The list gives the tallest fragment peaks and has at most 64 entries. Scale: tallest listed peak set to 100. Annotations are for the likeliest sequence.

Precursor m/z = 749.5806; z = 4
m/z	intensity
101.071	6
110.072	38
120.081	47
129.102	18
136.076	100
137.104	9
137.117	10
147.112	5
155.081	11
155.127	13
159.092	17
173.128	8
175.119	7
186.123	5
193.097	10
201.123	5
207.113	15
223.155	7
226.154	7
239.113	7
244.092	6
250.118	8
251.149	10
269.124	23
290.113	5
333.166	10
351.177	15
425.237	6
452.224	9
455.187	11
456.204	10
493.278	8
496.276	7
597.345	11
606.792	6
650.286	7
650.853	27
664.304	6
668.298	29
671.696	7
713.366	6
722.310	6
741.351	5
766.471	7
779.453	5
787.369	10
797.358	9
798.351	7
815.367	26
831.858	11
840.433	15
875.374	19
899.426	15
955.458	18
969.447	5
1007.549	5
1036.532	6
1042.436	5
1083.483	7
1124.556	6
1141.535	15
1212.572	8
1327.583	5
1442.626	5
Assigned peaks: {"155.127": "y1 +K(+8.01)", "597.345": "y4 +R(+10.01)FE", "840.433": "y6 +QD", "955.458": "y7 +D", "1141.535": "y8 +W", "1212.572": "y9 +A", "606.792": "y9++", "664.304": "y10++ +D", "1442.626": "y11 +D", "831.858": "y13++ +GY", "875.374": "y14++ +S", "1042.436": "y17++ +GNY", "351.177": "b3 +NVH", "452.224": "b4 +T", "668.298": "b6 +TD", "815.367": "b7 +F", "969.447": "b9 +PG", "1083.483": "b10 +N", "137.117": "y1-H2O", "333.166": "b3-H2O", "650.286": "b6-H2O", "797.358": "b7-H2O", "186.123": "a2", "787.369": "a7", "155.081": "int PG", "239.113": "int HT", "244.092": "int DQ", "269.124": "int PGN", "455.187": "int HTTD", "101.071": "Q immonium", "110.072": "H immonium", "120.081": "F immonium", "136.076": "Y immonium", "159.092": "W immonium"}
First choice: NVHTTDFPGNYSGYDDAWDQDR(+10.01)FEK(+8.01)
ID confidence: firm
Modified residues: a heavy SILAC label on R22 and a heavy SILAC label on K25
Calculated mass: 2994.2812 Da
Precursor mass error: +4.0 ppm
Intensity explained: 68%
Organism: Homo sapiens
Measured neutral mass: 2994.293 Da
Order taken from the database: N1-H3, T5-D6, G13-Y14, Q20-D21, R22-E24

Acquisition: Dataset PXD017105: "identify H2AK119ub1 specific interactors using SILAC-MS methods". Organism: Homo sapiens. Conditions of this sample: strain: HEK293T; material: nuclear extract pull-down; extract: mononucleosome pull-down, in-gel digest; bait: H2AK119ub1 mononucleosome and unmodified H2A mononucleosome mixed. Digestion enzyme: trypsin. MS instrument: Q Exactive | fragmentation: HCD.